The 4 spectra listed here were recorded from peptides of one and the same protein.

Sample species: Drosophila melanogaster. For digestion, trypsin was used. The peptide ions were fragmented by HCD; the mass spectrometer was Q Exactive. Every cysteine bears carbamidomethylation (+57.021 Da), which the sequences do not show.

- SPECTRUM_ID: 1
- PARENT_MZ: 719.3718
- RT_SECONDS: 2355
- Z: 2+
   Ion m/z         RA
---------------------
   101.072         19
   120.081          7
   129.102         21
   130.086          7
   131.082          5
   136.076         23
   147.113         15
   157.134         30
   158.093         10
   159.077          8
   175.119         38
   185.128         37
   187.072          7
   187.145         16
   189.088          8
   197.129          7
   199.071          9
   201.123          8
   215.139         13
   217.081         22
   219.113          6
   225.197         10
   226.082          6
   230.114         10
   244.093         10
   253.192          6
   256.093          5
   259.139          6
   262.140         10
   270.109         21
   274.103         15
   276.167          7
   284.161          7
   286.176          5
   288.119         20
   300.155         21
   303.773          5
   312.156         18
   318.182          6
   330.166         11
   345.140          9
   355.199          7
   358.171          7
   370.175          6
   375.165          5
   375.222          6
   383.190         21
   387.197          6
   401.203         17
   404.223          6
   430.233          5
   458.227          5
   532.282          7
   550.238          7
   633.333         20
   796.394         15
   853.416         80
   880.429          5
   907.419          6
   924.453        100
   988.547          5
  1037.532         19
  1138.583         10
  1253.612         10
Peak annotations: 175.119 (y1 +R); 276.167 (y2 +T); 404.223 (y3 +Q); 532.282 (y4 +Q); 633.333 (y5 +T); 796.394 (y6 +Y); 853.416 (y7 +G); 924.453 (y8 +A); 1037.532 (y9 +L); 1138.583 (y10 +T); 1253.612 (y11 +D); 185.128 (b2 +LA); 300.155 (b3 +D); 401.203 (b4 +T); 158.093 (y1-NH3); 259.139 (y2-NH3); 387.197 (y3-NH3); 907.419 (y8-NH3); 383.190 (b4-H2O); 157.134 (a2); 159.077 (int(AD-CO)); 187.072 (int(AD)); 187.145 (int(TL-CO)); 189.088 (int(DT-CO)); 197.129 (int(TL-H2O)); 199.071 (int(DT-H2O)); 215.139 (int(TL)); 217.081 (int(DT)); 230.114 (int(TQ)); 270.109 (int(ADT-H2O)); 286.176 (int(TLA)); 288.119 (int(ADT)); 312.156 (int(DTL-H2O)); 330.166 (int(DTL)); 358.171 (int(TQQ)); 101.072 (imm. Q); 136.076 (imm. Y)
Best match: LADTLAGYTQQTR
Probability correct: 99%

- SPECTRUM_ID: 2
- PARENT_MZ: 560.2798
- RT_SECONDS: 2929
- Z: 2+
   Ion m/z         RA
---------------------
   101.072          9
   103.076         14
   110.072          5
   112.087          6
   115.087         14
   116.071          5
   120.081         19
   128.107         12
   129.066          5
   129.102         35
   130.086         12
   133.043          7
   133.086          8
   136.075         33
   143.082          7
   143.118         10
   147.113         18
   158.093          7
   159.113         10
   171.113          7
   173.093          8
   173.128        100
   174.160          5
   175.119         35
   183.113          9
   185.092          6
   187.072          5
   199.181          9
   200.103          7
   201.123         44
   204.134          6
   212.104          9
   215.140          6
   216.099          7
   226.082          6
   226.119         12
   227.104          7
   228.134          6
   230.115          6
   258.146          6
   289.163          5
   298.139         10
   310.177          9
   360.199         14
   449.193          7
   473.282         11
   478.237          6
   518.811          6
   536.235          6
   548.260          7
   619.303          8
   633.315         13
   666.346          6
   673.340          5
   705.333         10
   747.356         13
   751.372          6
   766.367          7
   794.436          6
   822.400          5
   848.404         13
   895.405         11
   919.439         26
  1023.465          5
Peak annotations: 175.119 (y1 +R); 289.163 (y2 +N); 360.199 (y3 +A); 473.282 (y4 +L); 633.315 (y5 +C); 747.356 (y6 +N); 848.404 (y7 +T); 919.439 (y8 +A); 201.123 (b2 +SL); 158.093 (y1-NH3); 183.113 (b2-H2O); 173.128 (a2); 112.087 (imm. R-NH3); 133.043 (imm. C(cam))
Best match: SLATNCLANR
Probability correct: 99%

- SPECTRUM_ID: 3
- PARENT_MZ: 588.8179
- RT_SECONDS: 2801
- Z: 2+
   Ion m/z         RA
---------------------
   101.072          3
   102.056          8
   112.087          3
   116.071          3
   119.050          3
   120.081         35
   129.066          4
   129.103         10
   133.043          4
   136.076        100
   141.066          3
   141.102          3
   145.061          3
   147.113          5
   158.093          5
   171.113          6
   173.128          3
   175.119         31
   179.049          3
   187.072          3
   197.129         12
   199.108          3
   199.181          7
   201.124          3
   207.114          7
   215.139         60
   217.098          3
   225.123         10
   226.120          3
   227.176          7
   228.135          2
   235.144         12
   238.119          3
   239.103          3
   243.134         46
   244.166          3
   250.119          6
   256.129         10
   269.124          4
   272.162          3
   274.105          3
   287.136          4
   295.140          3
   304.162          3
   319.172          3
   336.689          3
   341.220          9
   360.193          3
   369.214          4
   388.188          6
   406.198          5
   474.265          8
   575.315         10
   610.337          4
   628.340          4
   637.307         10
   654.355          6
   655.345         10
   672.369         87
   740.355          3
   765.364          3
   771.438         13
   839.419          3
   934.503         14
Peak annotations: 175.119 (y1 +R); 304.162 (y2 +E); 474.265 (y4 +GI); 575.315 (y5 +T); 672.369 (y6 +P); 336.689 (y6++); 771.438 (y7 +V); 934.503 (y8 +Y); 243.134 (b2 +EL); 406.198 (b3 +Y); 158.093 (y1-NH3); 287.136 (y2-NH3); 654.355 (y6-H2O); 655.345 (y6-NH3); 225.123 (b2-H2O); 388.188 (b3-H2O); 102.056 (a1); 215.139 (a2); 171.113 (int(GI)); 197.129 (int(VP)); 199.108 (int(PT)); 238.119 (int(PTG-H2O)); 256.129 (int(PTG)); 272.162 (int(TGI)); 360.193 (int(YVP)); 369.214 (int(PTGI)); 112.087 (imm. R-NH3); 136.076 (imm. Y)
Best match: ELYVPTGIER
Probability correct: 99%

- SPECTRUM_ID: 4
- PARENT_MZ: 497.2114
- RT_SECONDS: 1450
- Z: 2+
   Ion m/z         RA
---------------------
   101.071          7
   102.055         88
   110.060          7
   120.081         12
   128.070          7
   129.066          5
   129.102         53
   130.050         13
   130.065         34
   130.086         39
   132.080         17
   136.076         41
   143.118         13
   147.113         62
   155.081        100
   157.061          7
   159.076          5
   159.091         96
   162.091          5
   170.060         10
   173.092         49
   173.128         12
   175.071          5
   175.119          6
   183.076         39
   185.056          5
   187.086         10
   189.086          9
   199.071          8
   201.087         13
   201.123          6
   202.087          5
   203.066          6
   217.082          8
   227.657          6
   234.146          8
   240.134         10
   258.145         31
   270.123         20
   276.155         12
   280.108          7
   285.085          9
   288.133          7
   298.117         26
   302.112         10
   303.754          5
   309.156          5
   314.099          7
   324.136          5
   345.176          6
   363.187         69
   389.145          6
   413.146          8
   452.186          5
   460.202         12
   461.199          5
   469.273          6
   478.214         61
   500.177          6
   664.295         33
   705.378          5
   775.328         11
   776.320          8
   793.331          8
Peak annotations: 147.113 (y1 +K); 276.155 (y2 +E); 363.187 (y3 +S); 478.214 (y4 +D); 664.295 (y5 +W); 793.331 (y6 +E); 201.087 (b2 +EA); 129.102 (y1-H2O); 130.086 (y1-NH3); 258.145 (y2-H2O); 345.176 (y3-H2O); 460.202 (y4-H2O); 324.136 (y5-NH3++); 775.328 (y6-H2O); 183.076 (b2-H2O); 102.055 (a1); 173.092 (a2); 175.071 (int(DS-CO)); 185.056 (int(DS-H2O)); 189.086 (int(SE-CO)); 199.071 (int(SE-H2O)); 203.066 (int(DS)); 217.082 (int(SE)); 302.112 (int(WD)); 389.145 (int(WDS)); 159.091 (imm. W)
Best match: EAEWDSEK
Probability correct: 99%

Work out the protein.
Fatty acid synthase (FASN2, M9PB21).